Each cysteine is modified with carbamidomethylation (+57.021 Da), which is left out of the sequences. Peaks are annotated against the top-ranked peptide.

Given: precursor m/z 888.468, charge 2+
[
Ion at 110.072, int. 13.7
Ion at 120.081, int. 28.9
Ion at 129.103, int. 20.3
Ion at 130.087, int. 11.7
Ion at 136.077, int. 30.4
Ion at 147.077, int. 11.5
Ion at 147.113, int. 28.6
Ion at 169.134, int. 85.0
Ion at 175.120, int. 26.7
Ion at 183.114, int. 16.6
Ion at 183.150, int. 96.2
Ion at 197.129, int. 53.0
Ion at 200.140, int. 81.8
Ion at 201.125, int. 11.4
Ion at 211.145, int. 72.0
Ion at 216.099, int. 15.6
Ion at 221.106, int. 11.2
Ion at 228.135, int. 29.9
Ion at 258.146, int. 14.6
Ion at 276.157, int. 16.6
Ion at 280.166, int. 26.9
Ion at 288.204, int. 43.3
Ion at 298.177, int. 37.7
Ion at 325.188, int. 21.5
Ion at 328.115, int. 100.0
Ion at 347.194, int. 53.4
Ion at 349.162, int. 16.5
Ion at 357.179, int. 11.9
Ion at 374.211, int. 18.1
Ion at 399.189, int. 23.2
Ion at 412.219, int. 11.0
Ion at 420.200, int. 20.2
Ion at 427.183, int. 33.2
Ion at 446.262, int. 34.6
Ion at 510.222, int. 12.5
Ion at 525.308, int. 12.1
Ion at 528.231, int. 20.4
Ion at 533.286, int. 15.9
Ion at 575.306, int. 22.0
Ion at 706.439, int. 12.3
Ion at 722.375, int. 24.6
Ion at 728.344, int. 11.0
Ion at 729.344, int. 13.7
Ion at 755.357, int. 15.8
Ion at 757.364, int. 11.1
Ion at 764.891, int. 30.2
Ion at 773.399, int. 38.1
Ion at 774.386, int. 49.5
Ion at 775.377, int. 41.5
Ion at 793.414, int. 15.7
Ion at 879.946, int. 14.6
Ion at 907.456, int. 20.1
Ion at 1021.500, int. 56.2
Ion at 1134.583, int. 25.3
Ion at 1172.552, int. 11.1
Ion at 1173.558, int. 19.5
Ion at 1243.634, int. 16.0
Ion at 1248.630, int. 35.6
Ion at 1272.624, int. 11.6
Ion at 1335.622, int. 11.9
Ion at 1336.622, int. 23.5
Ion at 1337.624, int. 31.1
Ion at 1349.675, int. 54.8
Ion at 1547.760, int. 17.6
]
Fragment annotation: none made
Match: none found
Observed mass: 1774.921 Da

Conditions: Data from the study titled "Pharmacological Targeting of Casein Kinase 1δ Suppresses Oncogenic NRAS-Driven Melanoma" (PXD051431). The sample was taken from Homo sapiens. Conditions of this sample: strain: SK-MEL-103; material: cells; treatment: bait: FLAG-S-NRAS Q61R; extract: tandem affinity purification (anti-FLAG then S-protein). Peptides were produced with trypsin as the protease. Peptides were fragmented with HCD and the spectra were recorded on Q Exactive.